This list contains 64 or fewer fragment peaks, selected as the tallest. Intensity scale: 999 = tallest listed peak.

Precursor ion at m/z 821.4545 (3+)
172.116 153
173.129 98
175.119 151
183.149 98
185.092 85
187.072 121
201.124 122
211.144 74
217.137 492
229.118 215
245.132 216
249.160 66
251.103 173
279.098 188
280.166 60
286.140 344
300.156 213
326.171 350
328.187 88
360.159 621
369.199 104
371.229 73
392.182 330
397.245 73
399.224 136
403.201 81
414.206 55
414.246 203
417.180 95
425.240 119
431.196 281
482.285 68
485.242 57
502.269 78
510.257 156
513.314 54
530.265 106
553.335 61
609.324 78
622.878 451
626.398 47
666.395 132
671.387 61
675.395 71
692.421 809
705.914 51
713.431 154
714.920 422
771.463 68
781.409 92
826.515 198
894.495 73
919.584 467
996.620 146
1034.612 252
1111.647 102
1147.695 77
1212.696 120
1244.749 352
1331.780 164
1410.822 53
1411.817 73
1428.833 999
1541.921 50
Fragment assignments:
* 175.119 = y1
* 183.149 = internal LP-CO
* 185.092 = internal PS
* 187.072 = internal DA
* 201.124 = internal LD-CO
* 211.144 = internal LP
* 217.137 = a2
* 229.118 = internal LD
* 245.132 = b2
* 251.103 = internal DY-CO
* 279.098 = internal DY
* 286.140 = internal DAV
* 300.156 = internal LDA
* 326.171 = internal PLD
* 328.187 = internal VID
* 360.159 = b3
* 369.199 = y3
* 392.182 = internal IDY
* 399.224 = internal LDAV
* 403.201 = a4
* 425.240 = internal PLDV
* 431.196 = b4
* 482.285 = y4
* 502.269 = a5
* 510.257 = internal PSPLD
* 530.265 = b5
* 553.335 = internal PLDVK
* 609.324 = internal PSPLDV
* 622.878 = y11^2
* 666.395 = y12^2
* 675.395 = y6-NH3
* 692.421 = y6
* 705.914 = y13-H2O^2
* 714.920 = y13^2
* 771.463 = y14^2
* 919.584 = y8
* 1034.612 = y9
* 1147.695 = y10
* 1244.749 = y11
* 1331.780 = y12
* 1410.822 = y13-H2O
* 1411.817 = y13-NH3
* 1428.833 = y13
* 1541.921 = y14
Top candidate: MLDAVIDYLPSPLDVKPIIGHR, 99%
Molecular formula: C113H184N28O31S
Calculated monoisotopic mass: 2461.3403 Da
Error: +0.6 ppm
Matched intensity: 83%
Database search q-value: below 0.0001
Stretches of unproven order: M1-L2, I6-Y8, V15-K16, P17-I18, G20-H21
Likely also present: AGLGMTDGILSLVPAAR, 2+, precursor 821.45. Ions: y4 414.246, y5 513.314, y6 626.398, y7 713.431, y8 826.515, y10 996.620, y11 1111.647, y12 1212.696

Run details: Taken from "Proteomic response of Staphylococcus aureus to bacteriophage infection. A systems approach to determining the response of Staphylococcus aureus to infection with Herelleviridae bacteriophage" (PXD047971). The sample under study is from Staphylococcus aureus. Sample details: strain: SA191REV (sequence type 239); material: cells; medium: LB. Proteolytic enzyme: trypsin. Recorded on Q Exactive HF.